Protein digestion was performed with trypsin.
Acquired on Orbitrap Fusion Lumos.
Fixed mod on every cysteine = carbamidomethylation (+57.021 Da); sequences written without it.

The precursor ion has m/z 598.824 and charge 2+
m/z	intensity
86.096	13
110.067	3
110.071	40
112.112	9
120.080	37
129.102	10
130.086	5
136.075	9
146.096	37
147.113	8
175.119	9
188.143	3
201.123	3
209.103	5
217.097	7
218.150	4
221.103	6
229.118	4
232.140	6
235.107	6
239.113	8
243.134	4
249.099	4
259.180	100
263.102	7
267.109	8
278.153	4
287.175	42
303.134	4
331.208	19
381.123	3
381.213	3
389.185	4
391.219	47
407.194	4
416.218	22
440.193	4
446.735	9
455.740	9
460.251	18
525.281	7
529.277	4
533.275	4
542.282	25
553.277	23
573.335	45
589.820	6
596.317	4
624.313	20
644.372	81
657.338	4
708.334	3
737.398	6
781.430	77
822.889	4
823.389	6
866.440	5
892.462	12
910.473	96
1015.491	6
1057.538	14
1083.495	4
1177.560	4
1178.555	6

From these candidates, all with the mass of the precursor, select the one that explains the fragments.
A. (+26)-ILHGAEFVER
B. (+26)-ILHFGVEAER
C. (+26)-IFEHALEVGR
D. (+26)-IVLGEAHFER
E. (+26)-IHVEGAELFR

C, i.e. (+26)-IFEHALEVGR.

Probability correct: 85%
Ions assigned:
| m/z | ion |
|---|---|
| 86.096 | imm L/I |
| 110.071 | imm H |
| 112.112 | a1 |
| 120.080 | imm F |
| 175.119 | y1 |
| 201.123 | int(EV-28) |
| 209.103 | int(HA) |
| 229.118 | int(EV) |
| 232.140 | y2 |
| 239.113 | int(EH-28) |
| 243.134 | int(LE) |
| 249.099 | int(EH-18) |
| 259.180 | a2 |
| 267.109 | int(EH) |
| 287.175 | b2 |
| 331.208 | y3 |
| 391.219 | y7^2+ |
| 416.218 | b3 |
| 446.735 | y8-18^2+ |
| 455.740 | y8^2+ |
| 460.251 | y4 |
| 525.281 | a4 |
| 529.277 | y9^2+ |
| 553.277 | b4 |
| 573.335 | y5 |
| 589.820 | p-18^2+ |
| 596.317 | a5 |
| 624.313 | b5 |
| 644.372 | y6 |
| 737.398 | b6 |
| 781.430 | y7 |
| 866.440 | b7 |
| 892.462 | y8-18 |
| 910.473 | y8 |
| 1057.538 | y9 |